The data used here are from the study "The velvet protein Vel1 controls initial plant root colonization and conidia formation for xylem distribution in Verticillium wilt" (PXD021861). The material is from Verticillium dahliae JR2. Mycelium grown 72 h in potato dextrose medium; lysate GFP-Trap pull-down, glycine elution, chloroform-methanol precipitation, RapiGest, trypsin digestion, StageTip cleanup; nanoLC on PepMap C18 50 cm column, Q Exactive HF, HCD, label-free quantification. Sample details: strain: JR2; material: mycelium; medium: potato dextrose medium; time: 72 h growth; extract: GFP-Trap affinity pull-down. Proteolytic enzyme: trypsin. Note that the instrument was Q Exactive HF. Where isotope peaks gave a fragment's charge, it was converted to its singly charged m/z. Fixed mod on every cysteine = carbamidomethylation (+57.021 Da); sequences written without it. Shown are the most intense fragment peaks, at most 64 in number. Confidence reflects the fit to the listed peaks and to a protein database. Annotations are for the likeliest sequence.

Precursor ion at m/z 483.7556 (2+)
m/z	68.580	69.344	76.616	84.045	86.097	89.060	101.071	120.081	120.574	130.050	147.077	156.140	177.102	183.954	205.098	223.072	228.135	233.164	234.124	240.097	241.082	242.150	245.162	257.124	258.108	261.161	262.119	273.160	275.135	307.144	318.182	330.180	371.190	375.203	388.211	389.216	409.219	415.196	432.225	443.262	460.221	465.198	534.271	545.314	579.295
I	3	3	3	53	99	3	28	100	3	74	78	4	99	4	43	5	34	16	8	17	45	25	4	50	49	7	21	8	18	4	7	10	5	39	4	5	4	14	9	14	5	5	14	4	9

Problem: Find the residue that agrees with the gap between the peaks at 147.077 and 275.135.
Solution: The two peaks differ by 128.058; this matches glutamine (Q), residue mass 128.059.

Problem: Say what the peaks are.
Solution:
m/z 84.045: immonium Q-NH3
m/z 86.097: immonium L/I
m/z 101.071: immonium Q
m/z 120.081: immonium F
m/z 130.050: y(1)-NH3
m/z 147.077: y(1)
m/z 177.102: a(2)
m/z 205.098: b(2)
m/z 228.135: int. LN
m/z 233.164: int. FL-CO
m/z 234.124: int. NF-CO
m/z 242.150: int. LQ
m/z 257.124: y(2)-H2O
m/z 258.108: y(2)-NH3
m/z 261.161: int. FL
m/z 262.119: int. NF
m/z 275.135: y(2)
m/z 318.182: b(3)
m/z 371.190: y(3)-NH3
m/z 375.203: int. FLN
m/z 389.216: int. FLQ
m/z 415.196: b(4)-NH3
m/z 432.225: b(4)
m/z 579.295: b(5)

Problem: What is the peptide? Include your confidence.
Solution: GFLNFLQQ (confidence 0.99)

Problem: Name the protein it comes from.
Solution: Glutamine amidotransferase domain-containing protein (BJF96_g8349, A0AA44WCG6), residues 246 to 253 (shared; other genes: 1).

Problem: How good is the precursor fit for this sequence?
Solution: -0.4 ppm, based on a calculated m/z of 483.7558.

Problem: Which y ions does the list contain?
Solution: y1 and y2.